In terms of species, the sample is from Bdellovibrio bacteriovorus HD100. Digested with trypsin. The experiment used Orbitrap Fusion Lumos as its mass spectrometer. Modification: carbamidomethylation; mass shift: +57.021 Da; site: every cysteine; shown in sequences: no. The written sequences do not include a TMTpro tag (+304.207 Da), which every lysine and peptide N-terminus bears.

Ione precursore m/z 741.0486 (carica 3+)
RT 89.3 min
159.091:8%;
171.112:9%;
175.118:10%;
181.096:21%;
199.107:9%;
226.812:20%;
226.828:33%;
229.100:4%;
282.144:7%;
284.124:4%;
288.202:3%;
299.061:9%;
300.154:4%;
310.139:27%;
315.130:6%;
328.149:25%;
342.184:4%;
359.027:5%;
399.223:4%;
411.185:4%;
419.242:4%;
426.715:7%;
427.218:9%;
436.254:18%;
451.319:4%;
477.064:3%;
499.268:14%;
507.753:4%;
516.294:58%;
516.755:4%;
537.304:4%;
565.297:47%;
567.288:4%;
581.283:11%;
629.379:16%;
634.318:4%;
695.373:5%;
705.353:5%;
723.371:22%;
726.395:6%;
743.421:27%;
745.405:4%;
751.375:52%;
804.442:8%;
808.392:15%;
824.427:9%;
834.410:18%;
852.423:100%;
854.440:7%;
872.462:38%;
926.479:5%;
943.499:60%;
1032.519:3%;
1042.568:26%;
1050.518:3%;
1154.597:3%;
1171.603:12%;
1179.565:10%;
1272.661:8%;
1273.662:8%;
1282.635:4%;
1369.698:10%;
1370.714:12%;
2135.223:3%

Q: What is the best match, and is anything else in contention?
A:
1) MEWTPTEVAENLPMLR, firm

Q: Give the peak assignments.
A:
175.12	y_1
288.20	y_2
419.24	y_3
516.29	y_4
629.38	y_5
743.42	y_6
872.46	y_7
943.50	y_8
1042.57	y_9
1171.60	y_10
1272.66	y_11
1369.70	y_12
436.25	b_1
565.30	b_2
751.38	b_3
852.42	b_4
1050.52	b_6
1179.57	b_7
499.27	y_4-NH3
726.40	y_6-NH3
926.48	y_8-NH3
834.41	b_4-H2O
1032.52	b_6-H2O
537.30	a_2
824.43	a_4
171.11	int VA
181.10	int TP-H2O
199.11	int TP
229.10	int PM
282.14	int TPT-H2O
300.15	int TPT
310.14	int PTE-H2O
315.13	int AEN
328.15	int PTE
342.18	int LPM
427.22	int PTEV
159.09	immonium W
1273.66	y_11 isotope
1370.71	y_12 isotope